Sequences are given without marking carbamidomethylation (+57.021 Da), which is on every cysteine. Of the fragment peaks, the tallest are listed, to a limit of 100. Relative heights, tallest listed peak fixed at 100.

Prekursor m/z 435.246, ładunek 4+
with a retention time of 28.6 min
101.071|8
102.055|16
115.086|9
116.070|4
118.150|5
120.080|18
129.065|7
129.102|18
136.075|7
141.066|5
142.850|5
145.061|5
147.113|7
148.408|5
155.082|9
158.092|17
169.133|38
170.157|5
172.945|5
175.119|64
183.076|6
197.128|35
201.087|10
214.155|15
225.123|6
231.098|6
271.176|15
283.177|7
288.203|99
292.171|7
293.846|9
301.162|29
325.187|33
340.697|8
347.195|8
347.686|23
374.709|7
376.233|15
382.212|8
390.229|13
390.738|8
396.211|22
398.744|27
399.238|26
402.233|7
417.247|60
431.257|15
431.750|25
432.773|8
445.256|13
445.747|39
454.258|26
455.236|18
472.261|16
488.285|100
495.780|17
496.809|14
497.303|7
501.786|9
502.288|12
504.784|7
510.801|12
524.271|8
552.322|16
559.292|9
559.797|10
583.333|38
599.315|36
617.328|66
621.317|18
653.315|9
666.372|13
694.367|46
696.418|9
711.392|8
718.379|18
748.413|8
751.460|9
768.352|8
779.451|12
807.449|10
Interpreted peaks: 175.119: y1+, 288.203: y2+, 417.247: y3+, 488.285: y4+, 617.328: y5+, 718.379: y6+, 145.061: b2+, 301.162: b3+, 455.236: b5+, 583.333: b6+, 292.171: b6++, 340.697: b7++, 779.451: b8+, 390.229: b8++, 454.258: b9++, 510.801: b10++, 158.092: y1-NH3+, 271.176: y2-NH3+, 399.238: y3-H2O+, 599.315: y5-H2O+, 445.256: b9-H2O++, 445.747: b9-NH3++, 502.288: b10-NH3++, 552.322: b11-H2O++, 751.460: a8+, 155.082: internal PG, 169.133: internal PV-CO, 183.076: internal EA-H2O, 197.128: internal PV, 201.087: internal EA, 231.098: internal TE, 283.177: internal PGK, 325.187: internal PVQ, 101.071: immonium Q, 102.055: immonium E
Peptide call: GSRPGKPVQLTEAEIR - confident, 99%
Modified residues: none
Formula: C74H128N24O24
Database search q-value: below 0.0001
From protein: Serine/threonine-protein phosphatase (TGME49_310700, A0A125YY13)
Measured neutral mass: 1736.955 Da
Order taken from the database: G1-S2, P4-G5

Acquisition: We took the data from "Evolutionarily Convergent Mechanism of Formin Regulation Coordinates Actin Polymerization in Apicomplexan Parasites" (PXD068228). Species of origin: Toxoplasma gondii ME49. The digestion used trypsin. What were the spectra measured on? Orbitrap Eclipse.